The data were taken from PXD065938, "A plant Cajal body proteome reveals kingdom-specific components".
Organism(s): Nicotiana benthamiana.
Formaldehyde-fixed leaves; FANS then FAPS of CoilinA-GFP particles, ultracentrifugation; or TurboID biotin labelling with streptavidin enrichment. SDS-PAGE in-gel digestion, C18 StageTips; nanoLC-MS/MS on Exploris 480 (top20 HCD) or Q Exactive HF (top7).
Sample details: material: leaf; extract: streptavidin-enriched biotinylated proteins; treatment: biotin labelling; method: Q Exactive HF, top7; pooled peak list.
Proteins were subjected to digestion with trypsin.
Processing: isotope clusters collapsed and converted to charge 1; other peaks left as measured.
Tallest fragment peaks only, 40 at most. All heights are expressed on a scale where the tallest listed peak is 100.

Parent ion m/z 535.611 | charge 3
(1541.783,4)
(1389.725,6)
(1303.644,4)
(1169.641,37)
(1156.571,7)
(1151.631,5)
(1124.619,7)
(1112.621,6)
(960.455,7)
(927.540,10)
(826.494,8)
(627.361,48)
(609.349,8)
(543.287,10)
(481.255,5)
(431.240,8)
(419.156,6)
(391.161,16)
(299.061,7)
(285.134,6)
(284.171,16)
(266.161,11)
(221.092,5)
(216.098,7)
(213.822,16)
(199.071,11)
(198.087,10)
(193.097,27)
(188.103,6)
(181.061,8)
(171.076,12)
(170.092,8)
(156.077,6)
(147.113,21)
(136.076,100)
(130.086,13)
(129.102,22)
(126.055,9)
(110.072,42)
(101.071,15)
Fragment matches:
ion	m/z
y1	147.113
y2	284.171
y3	431.240
y6	826.494
y7	927.540
y9	1112.621
y10	1169.641
y12	1389.725
b2	216.098
y1-H2O	129.102
y1-NH3	130.086
y2-H2O	266.161
y10-H2O	1151.631
b2-H2O	198.087
b2-NH3	199.071
b4-NH3	419.156
b11-H2O	1156.571
b12-H2O	1303.644
a1	101.071
a2	188.103
int. GY-CO	193.097
int. GY	221.092
int. FH	285.134
imm. H	110.072
imm. Y	136.076
Putative peptide: QSGYGGQTK[Carbamidomethyl]PIFHK
Match confidence: 0.70
Neutral mass: 1603.811 Da